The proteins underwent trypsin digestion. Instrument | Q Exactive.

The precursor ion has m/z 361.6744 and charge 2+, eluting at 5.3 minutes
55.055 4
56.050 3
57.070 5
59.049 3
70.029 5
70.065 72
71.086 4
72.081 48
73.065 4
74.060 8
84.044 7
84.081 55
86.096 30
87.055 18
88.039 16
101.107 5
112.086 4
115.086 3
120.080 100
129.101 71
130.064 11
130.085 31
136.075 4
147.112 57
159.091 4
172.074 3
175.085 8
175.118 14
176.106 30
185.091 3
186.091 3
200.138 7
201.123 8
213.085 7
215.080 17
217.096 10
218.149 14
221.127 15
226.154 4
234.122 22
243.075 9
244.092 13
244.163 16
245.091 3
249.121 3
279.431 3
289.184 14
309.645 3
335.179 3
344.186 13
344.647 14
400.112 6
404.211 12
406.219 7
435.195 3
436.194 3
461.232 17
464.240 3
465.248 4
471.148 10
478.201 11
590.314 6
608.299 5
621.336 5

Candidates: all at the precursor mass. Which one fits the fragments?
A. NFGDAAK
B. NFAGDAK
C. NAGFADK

A fits best. Counting the matched b and y ions gives 6 for A, 4 for B and 3 for C.

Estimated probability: 99%
Interpreted peaks:
120.08 → imm. F
129.10 → y1-H2O
147.11 → y1
84.08 → imm. K-NH3
130.09 → y1-NH3
234.12 → a2
87.06 → a1
461.23 → y5
88.04 → imm. D
218.15 → y2
289.18 → y3
244.09 → int. GDA
404.21 → y4
201.12 → y2-NH3
200.14 → y2-H2O
101.11 → imm. K
608.30 → y6
245.09 → b2-NH3